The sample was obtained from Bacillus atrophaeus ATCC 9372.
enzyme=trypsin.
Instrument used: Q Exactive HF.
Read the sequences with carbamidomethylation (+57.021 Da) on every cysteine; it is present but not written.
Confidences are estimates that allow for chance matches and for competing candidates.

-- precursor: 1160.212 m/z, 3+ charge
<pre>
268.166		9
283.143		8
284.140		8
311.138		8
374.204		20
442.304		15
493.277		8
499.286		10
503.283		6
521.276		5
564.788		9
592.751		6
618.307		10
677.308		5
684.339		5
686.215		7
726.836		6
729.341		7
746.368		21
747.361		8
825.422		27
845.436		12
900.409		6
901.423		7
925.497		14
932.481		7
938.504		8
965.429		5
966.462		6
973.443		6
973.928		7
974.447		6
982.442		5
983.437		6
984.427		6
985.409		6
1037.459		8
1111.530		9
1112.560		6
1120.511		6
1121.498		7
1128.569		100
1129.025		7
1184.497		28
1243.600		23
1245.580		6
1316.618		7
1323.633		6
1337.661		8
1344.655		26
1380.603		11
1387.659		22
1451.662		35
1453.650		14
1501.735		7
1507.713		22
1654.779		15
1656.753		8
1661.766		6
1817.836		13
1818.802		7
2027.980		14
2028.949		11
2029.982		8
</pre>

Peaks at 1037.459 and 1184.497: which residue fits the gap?
Subtraction gives 147.038, which matches the residue mass of methionine (M) with oxidation (147.035).

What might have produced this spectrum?
KAEGIFM[Oxidation]DEM[Oxidation]PVAPIYFYTDPWVQDENLK
Certainty: confident, 99%
Alternative assignments: nothing close

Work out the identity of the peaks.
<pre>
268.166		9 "int. PVA"
283.143		8 "int. YF-28"
284.140		8 "int. PW"
311.138		8 "int. YF"
374.204		20 "int. PIY"
442.304		15 "unassigned"
493.277		8 "unassigned"
499.286		10 "b5"
503.283		6 "y4"
521.276		5 "int. PIYF"
564.788		9 "y9(2+)"
592.751		6 "b10(2+)"
618.307		10 "y5"
677.308		5 "unassigned"
684.339		5 "int. PIYFY"
686.215		7 "unassigned"
726.836		6 "unassigned"
729.341		7 "y6-17"
746.368		21 "y6"
747.361		8 "unassigned"
825.422		27 "unassigned"
845.436		12 "y7"
900.409		6 "y14-18(2+)"
901.423		7 "unassigned"
925.497		14 "unassigned"
932.481		7 "unassigned"
938.504		8 "unassigned"
965.429		5 "unassigned"
966.462		6 "unassigned"
973.443		6 "unassigned"
973.928		7 "unassigned"
974.447		6 "unassigned"
982.442		5 "unassigned"
983.437		6 "unassigned"
984.427		6 "unassigned"
985.409		6 "unassigned"
1037.459		8 "b9"
1111.530		9 "y9-17"
1112.560		6 "unassigned"
1120.511		6 "unassigned"
1121.498		7 "unassigned"
1128.569		100 "y9"
1129.025		7 "unassigned"
1184.497		28 "b10"
1243.600		23 "y10"
1245.580		6 "unassigned"
1316.618		7 "b12-64"
1323.633		6 "unassigned"
1337.661		8 "unassigned"
1344.655		26 "y11"
1380.603		11 "b12"
1387.659		22 "b13-64"
1451.662		35 "b13"
1453.650		14 "unassigned"
1501.735		7 "unassigned"
1507.713		22 "y12"
1654.779		15 "y13"
1656.753		8 "unassigned"
1661.766		6 "unassigned"
1817.836		13 "y14"
1818.802		7 "unassigned"
2027.980		14 "y16"
2028.949		11 "unassigned"
2029.982		8 "unassigned"
</pre>

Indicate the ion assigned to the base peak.
Peak at m/z 1128.569, assigned y9: the last 9 residues (PWVQDENLK), charge 1+.